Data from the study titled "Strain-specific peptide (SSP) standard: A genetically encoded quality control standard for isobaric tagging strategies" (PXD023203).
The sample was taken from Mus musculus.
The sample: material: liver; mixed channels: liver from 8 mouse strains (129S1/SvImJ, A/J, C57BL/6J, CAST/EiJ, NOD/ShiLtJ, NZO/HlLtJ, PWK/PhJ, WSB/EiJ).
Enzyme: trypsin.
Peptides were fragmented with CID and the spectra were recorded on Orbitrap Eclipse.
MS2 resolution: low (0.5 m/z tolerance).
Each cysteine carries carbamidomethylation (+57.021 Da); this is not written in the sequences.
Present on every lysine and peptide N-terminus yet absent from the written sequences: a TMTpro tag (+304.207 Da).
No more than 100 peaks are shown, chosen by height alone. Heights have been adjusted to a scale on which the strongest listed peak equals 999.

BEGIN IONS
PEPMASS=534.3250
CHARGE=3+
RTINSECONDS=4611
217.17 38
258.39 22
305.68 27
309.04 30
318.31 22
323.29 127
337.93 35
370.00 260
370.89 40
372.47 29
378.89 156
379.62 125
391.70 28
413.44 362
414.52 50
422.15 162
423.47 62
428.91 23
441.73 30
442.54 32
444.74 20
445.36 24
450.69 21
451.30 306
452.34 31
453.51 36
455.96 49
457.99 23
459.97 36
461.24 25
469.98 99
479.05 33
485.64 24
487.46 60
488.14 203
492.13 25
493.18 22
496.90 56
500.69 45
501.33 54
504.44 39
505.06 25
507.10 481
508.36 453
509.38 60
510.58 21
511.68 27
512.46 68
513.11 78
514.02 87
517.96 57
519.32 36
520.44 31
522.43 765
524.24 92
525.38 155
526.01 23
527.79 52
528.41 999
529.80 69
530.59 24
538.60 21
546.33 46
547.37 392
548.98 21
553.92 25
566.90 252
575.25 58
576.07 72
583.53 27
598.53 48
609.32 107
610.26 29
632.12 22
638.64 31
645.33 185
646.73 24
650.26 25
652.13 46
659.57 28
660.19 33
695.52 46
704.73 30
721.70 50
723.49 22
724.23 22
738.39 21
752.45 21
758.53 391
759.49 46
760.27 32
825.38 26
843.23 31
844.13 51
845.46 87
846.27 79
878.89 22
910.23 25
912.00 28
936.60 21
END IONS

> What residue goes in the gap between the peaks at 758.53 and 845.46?
A difference of 86.93 is observed; it matches serine (S), residue mass 87.03.

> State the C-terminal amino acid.
Lysine [K].

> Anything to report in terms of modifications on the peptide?
Yes. Modification(s): oxidation on M6.

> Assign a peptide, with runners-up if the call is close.
IQVLSM[+15.9949]TGK [99%]

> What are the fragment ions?
  508.36 y2
  547.37 b7++
  758.53 b4
  451.30 y1
  566.90 b8-H2O++
  645.33 b3
  422.15 y5++
  378.89 y4++
  323.29 b3++
  379.62 b4++
  609.32 y3
  469.98 y6-H2O++
  845.46 b5
  509.38 y2 isotope
  546.33 b2
  759.49 b4 isotope
  452.34 y1 isotope
  610.26 y3 isotope

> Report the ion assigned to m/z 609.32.
m/z 609.32 is due to y3, that is, the last 3 residues (TGK), charge 1+.

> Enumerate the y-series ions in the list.
y1, y2, y3, y4 and y5.